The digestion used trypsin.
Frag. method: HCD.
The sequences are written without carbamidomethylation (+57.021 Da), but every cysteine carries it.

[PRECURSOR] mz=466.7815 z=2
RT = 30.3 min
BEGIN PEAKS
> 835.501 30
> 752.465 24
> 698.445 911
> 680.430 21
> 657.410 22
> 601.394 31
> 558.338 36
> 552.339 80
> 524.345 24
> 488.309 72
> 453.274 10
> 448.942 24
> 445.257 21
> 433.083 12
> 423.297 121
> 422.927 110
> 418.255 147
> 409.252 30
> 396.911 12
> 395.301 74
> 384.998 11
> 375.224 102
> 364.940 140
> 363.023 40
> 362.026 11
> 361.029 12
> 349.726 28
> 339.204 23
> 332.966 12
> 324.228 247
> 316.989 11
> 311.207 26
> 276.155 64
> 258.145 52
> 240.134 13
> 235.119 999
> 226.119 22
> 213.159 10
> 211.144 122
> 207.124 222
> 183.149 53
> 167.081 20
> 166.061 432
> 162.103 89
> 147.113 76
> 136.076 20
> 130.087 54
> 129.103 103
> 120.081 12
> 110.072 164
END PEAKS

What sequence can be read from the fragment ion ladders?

Precursor (2+) at m/z 466.7815: neutral mass 931.548 Da.

y fragments, read from the C-terminus, starting with one water and one proton (19.018):
y1 147.113: +128.095 = K
y2 276.155: +129.042 = E
y3 375.224: +99.069 = V
y4 488.309: +113.085 = L/I
y5 601.394: +113.085 = L/I
y6 698.445: +97.051 = P
y7 835.501: +137.056 = H
MH+ minus the last y ion: 97.05 = P

Starting from a proton (1.007), the b series reads from the N-terminus:
b2 235.119: +234.112 = a gap, perhaps A + Y, or F + S, or H + P
b4 445.257: +210.138 = a gap, perhaps L/I + P
b5 558.338: +113.081 = L/I
b6 657.410: +99.072 = V
From the final b ion to the whole peptide (MH+ minus water): 257.14 = a gap, perhaps A + W, or E + K, or R + T

The peptide matched here is PHPLLVEK; its mass is calculated as 931.549 Da. The mass differences alone cannot distinguish L from I.

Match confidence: 99%
Assigned peaks: 147.113 is y1, 276.155 is y2, 375.224 is y3, 488.309 is y4, 601.394 is y5, 698.445 is y6, 349.726 is y6++, 835.501 is y7, 418.255 is y7++, 235.119 is b2, 445.257 is b4, 558.338 is b5, 657.410 is b6, 129.103 is y1-H2O, 130.087 is y1-NH3, 258.145 is y2-H2O, 680.430 is y6-H2O, 409.252 is y7-H2O++, 207.124 is a2, 183.149 is internal PL-CO, 211.144 is internal PL, 213.159 is internal LV, 324.228 is internal PLL, 423.297 is internal PLLV, 552.339 is internal PLLVE, 110.072 is immonium H